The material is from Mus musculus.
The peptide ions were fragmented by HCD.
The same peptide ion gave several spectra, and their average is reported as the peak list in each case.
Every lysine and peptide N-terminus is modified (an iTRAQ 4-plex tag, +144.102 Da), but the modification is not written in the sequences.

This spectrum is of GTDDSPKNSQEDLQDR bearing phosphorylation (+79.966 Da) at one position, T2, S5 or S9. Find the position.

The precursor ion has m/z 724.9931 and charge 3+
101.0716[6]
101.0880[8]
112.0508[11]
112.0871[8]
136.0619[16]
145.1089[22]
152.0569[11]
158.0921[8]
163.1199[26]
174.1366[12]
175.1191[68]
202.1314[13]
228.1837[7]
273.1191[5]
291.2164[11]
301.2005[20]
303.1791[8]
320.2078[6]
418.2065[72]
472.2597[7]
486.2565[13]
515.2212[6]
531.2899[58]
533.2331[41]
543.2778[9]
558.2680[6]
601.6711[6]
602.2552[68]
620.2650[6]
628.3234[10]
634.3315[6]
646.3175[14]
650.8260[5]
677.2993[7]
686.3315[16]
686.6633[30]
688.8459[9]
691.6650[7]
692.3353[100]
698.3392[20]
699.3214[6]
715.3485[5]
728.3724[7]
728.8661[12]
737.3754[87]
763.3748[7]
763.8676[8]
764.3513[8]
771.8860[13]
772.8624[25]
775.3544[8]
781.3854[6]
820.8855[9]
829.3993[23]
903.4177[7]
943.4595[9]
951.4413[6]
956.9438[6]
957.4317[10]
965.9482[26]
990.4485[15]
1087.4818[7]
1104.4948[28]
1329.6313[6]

S5, not T2, is consistent with b2 at 303.1791 and b4 at 533.2331. Placement on S5 fits y11²⁺ at 737.3754, y8 at 990.4485 and y9 at 1104.4948; placement on S9 does not. The modification is placed on S5, which gives GTDDS[+79.9663]PKNSQEDLQDR.

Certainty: secure
Peak identities:
- 101.07: imm Q
- 112.09: imm R-NH3
- 145.11: intact tag
- 158.09: y1-NH3
- 174.14: a1
- 175.12: y1
- 202.13: b1
- 273.12: y2-NH3
- 303.18: b2
- 418.21: b3
- 486.26: b7-H3PO4²⁺
- 515.22: b4-H2O
- 531.29: y4
- 533.23: b4
- 543.28: b8-H3PO4²⁺
- 602.26: b5-H3PO4
- 646.32: y5
- 650.83: b10-H3PO4²⁺
- 688.85: y10²⁺
- 692.34: prec-H3PO4³⁺
- 715.35: b11-H3PO4²⁺
- 728.37: y11-H2O²⁺
- 728.87: y11-NH3²⁺
- 737.38: y11²⁺
- 771.89: y12-H3PO4²⁺
- 772.86: b12-H3PO4²⁺
- 775.35: y6
- 829.40: b13-H3PO4²⁺
- 903.42: y7
- 990.45: y8
- 1104.49: y9